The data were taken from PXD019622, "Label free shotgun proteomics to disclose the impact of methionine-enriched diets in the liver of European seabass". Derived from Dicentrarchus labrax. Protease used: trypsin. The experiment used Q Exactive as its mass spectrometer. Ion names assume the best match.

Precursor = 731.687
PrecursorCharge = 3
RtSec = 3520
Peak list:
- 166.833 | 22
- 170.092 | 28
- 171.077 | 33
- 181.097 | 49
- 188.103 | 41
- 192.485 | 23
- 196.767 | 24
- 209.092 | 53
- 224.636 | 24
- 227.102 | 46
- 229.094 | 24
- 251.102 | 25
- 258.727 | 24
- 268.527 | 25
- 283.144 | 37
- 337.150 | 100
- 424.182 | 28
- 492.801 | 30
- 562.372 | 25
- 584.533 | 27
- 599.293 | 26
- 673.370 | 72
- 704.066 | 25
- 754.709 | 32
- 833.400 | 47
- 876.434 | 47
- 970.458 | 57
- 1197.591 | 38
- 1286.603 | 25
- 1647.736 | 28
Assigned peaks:
- b2-H2O, 209.092
- b2, 227.102
- b3-H2O, 337.150
- b4-H2O, 424.182
- y10++, 599.293
- y6, 673.370
- y7, 833.400
- y15++, 876.434
- y8, 970.458
- y10, 1197.591
Match: EPQSPETQVNIHC(cam)PC(cam)GLVK (probable, 90%)
Mods: carbamidomethylation on C13 and carbamidomethylation on C15
Chemical formula: C92H149N27O31S2
Calculated monoisotopic mass: 2192.0354 Da
Intensity explained: 47%
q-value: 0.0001